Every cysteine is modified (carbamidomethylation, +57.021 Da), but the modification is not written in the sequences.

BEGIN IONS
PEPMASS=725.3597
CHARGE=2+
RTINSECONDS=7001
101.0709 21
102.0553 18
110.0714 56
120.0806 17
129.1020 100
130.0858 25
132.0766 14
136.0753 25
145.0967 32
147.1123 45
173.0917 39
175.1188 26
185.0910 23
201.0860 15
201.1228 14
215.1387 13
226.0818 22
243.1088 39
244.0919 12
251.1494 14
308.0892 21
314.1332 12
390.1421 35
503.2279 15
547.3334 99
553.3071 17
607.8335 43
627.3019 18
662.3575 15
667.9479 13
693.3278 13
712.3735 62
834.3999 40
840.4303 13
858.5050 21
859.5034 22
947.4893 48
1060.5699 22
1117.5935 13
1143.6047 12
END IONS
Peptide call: NQM[Oxidation]IIGDDPKFR
ID confidence: more likely than not, 80%
Next best: NQM[Oxidation]LLGDDPKFR (less likely, 20%)
Precursor neutral mass: 1448.705 Da
Marked peaks for the leading candidate:
Imm-Q 101.07
Imm-F 120.08
y1 175.12
b2-NH3 226.08
b2 243.11
b3 390.14
b4 503.23
y4 547.33
y5 662.36
y7 834.40
y8 947.49
y9 1060.57
y10-CH4SO 1143.60

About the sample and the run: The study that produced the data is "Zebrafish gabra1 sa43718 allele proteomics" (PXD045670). The sample originates from Danio rerio. Proteolysis: trypsin. Measurements were performed with Q Exactive as the instrument.